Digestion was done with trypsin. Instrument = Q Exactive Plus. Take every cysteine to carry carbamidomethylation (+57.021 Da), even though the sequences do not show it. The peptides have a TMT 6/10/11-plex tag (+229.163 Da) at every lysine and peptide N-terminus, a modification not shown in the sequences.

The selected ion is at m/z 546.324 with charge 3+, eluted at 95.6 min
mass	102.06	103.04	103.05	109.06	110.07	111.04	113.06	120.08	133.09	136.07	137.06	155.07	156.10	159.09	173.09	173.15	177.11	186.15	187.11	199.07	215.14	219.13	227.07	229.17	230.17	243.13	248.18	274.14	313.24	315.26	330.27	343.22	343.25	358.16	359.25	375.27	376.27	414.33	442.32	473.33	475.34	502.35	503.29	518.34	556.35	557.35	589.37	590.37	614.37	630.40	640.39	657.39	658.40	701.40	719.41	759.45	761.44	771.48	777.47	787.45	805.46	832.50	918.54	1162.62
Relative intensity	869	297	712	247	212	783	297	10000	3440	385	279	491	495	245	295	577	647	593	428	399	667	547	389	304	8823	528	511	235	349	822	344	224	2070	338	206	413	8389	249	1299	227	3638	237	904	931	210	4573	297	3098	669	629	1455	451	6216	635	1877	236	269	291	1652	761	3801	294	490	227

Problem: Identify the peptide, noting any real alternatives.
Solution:
- LVDTFLEDVK (0.99)

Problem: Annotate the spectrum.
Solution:
ion	m/z
E immonium	102.06
F immonium	120.08
internal-LE-CO	215.14
whole tag	230.17
internal-LE	243.13
a1	315.26
b1	343.25
internal-LED	358.16
y1-NH3	359.25
y1	376.27
a2	414.33
b2	442.32
y2	475.34
b3	557.35
y3	590.37
a4	630.40
b4-H2O	640.39
b4	658.40
y4-H2O	701.40
y4	719.41
a5	777.47
b5-H2O	787.45
b5	805.46
y5	832.50
b6	918.54
b8	1162.62

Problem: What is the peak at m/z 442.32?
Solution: The peak at m/z 442.32 is the ion b2, which here means the first 2 residues (LV), charge 1+.